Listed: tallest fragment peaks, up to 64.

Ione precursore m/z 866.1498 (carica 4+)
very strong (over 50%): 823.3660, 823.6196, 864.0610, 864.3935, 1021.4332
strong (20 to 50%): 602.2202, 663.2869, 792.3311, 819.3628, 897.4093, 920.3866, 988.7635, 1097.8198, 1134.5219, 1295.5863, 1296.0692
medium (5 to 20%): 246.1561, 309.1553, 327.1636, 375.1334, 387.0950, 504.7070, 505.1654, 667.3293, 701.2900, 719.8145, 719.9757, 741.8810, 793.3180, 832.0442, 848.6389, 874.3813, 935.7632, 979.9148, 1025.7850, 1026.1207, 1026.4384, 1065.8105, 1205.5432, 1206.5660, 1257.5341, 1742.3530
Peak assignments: 246.1561 (y2); 663.2869 (y5); 792.3311 (y6); 920.3866 (y7); 1021.4332 (y8); 1134.5219 (y9); 1205.5432 (y10); 667.3293 (y11²⁺); 1295.5863 (y22²⁺); 864.0610 (y22³⁺); 988.7635 (y25³⁺); 823.3660 (y28⁴⁺); 309.1553 (int. PPN); 327.1636 (int. PTQ); 375.1334 (int. C(+57.02)DV); 602.2202 (int. PTQC(+57.02)D); 701.2900 (int. PTQC(+57.02)DV); 823.6196 (y28⁴⁺ M+1); 864.3935 (y22³⁺ M+1)
Proposed sequence: AVPTQC(+57.02)DVPPNSRFDC(+57.02)APDKAITQEQC(+57.02)EAR isolated at M+1 - 90%
Modified residues: carbamidomethylation on C6, carbamidomethylation on C16 and carbamidomethylation on C27
Calculated mass: 3459.5606 Da
Intensity explained: 69%
Backbone bonds with an ion: 11 of 29
From protein: Lysosomal alpha-glucosidase (GAA, P10253)
Residues: 77-106
Taxon: Homo sapiens
Precursor neutral mass: 3460.570 Da (M+1 peak)
Residues the ladder does not order: A1-V2, P3-Q5, C6-V8, P9-D19, Q26-E28, A29-R30

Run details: The biological source of the sample is Homo sapiens. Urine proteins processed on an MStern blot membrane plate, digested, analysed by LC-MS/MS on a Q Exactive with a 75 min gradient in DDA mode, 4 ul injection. Sample details: material: urine; method: MStern blot, Q Exactive, 75 min gradient, DDA. enzyme=trypsin. Fragmented by HCD.